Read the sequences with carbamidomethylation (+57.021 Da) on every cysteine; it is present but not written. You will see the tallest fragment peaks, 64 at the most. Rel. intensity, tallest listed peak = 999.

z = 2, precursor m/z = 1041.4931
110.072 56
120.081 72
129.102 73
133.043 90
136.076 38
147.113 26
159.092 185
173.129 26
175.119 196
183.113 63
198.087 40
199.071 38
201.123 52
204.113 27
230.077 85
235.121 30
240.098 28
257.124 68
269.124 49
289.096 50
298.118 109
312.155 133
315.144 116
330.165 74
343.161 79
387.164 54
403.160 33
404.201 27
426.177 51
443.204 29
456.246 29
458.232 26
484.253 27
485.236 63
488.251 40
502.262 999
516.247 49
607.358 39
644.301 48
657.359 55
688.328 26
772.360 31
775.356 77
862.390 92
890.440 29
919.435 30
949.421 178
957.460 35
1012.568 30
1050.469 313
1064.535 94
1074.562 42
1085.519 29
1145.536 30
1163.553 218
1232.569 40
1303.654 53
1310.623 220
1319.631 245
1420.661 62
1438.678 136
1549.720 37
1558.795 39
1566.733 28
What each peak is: y1 +R (175.119), y4 +PTE (502.262), y6 +AD (688.328), y7 +S (775.356), y8 +S (862.390), y9 +S (949.421), y10 +T (1050.469), y11 +L (1163.553), y12 +F (1310.623), y13 +Q (1438.678), y14 +Q (1566.733), b2 +LS (201.123), b3 +E (330.165), b4 +W (516.247), b5 +Q (644.301), b6 +Q (772.360), b7 +F (919.435), y4-H2O (484.253), y4-NH3 (485.236), y11-H2O (1145.536), y13-H2O (1420.661), y14-NH3 (1549.720), b2-H2O (183.113), b3-H2O (312.155), a2 (173.129), a4 (488.251), int(QQ) (257.124), int(WQ) (315.144), int(SEW) (403.160), int(WQQ) (443.204), imm(F) (120.081), imm(W) (159.092)
ID: LSEWQQFLTSSSADPTER [99%]
PTMs: none
Calculated monoisotopic mass: 2080.9702 Da
Intensity explained: 68%
Backbone bonds with an ion: 13 of 17
Source protein: SFRICE_002994 (SFRICE_002994, A0A2H1VNV3)
Location: 68-85
Organism: Spodoptera frugiperda
Observed mass: 2080.972 Da

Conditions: Species in the dataset: Spodoptera frugiperda and Trichoplusia ni. The sample: strain: Sf21; material: cells; extract: tryptic peptides, high pH reversed-phase prefractionated; method: MaxQuant Andromeda peak list, HCD FTMS. enzyme=trypsin. Fragments with a clear isotope pattern were recalculated as singly charged ions.